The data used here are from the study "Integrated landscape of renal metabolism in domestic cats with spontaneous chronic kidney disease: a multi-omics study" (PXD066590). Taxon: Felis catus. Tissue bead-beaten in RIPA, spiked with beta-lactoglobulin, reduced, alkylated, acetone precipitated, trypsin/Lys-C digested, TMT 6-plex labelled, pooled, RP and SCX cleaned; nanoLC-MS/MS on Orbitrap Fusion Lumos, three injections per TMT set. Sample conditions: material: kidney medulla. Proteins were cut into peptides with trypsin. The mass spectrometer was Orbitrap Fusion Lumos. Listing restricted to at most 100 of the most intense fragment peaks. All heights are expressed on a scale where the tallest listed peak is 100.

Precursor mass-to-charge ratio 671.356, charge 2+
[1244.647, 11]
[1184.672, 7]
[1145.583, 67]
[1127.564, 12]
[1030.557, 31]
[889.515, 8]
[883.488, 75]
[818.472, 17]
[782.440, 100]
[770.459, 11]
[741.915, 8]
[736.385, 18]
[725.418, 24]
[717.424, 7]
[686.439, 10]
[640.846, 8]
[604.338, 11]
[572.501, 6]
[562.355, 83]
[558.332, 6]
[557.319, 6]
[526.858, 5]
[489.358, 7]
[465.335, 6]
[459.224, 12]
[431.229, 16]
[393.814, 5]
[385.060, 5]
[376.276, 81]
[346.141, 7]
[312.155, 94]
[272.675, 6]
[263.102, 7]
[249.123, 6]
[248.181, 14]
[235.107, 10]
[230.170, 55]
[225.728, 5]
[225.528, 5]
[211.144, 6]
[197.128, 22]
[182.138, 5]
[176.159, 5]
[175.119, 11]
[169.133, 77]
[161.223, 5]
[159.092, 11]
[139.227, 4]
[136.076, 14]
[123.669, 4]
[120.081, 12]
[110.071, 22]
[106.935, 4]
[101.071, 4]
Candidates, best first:
1. PVDFTGYWK(tmt), probability 99%
Modified residues: a TMT 6/10/11-plex tag on K9
Chemical formula: C63[13C]4H93N12[15N]O16
Backbone bonds with an ion: 8 of 8
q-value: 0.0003
Source protein: Cytosolic fatty-acid binding proteins domain-containing protein (RBP1, A0ABI7XRT8)
Location: 2-10
Organism: Felis catus
Observed mass: 1340.697 Da
Peak labels: 376.276 = y1 +K(tmt); 562.355 = y2 +W; 725.418 = y3 +Y; 782.440 = y4 +G; 883.488 = y5 +T; 1030.557 = y6 +F; 1145.583 = y7 +D; 1244.647 = y8 +V; 197.128 = b2 +PV; 312.155 = b3 +D; 459.224 = b4 +F; 1127.564 = y7-H2O; 169.133 = a2; 431.229 = a4; 235.107 = internal DF-CO; 249.123 = internal FT; 263.102 = internal DF; 120.081 = immonium F; 136.076 = immonium Y; 159.092 = immonium W; 230.170 = tag ion